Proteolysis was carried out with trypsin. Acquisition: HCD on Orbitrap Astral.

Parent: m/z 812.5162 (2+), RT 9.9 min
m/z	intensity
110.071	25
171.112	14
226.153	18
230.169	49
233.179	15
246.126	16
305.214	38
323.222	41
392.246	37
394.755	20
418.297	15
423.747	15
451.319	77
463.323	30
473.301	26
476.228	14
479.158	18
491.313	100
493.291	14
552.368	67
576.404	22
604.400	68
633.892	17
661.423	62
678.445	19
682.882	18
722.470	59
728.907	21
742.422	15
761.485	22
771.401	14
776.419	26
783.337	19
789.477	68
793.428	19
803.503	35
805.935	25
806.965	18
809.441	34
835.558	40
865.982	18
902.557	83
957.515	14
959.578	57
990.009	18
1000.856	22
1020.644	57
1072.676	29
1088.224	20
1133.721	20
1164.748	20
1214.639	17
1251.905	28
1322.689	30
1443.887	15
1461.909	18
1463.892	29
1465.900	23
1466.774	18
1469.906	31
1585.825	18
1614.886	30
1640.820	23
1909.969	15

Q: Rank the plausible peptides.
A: [+304.2071]-SVLGQLGITK[+304.2071], 99%

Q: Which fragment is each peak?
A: int. LG (171.11) | tag ion (305.21) | b1+ (392.25) | y1+ (451.32) | a2+ (463.32) | b2-H2O+ (473.30) | b2+ (491.31) | y2+ (552.37) | a3+ (576.40) | b3+ (604.40) | b4+ (661.42) | y4+ (722.47) | a5+ (761.49) | b5+ (789.48) | p-H2O++ (803.50) | y5+ (835.56) | b6+ (902.56) | b7+ (959.58) | y7+ (1020.64) | b8+ (1072.68) | y8+ (1133.72)

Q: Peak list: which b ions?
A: b1, b2, b3, b4, b5, b6, b7 and b8.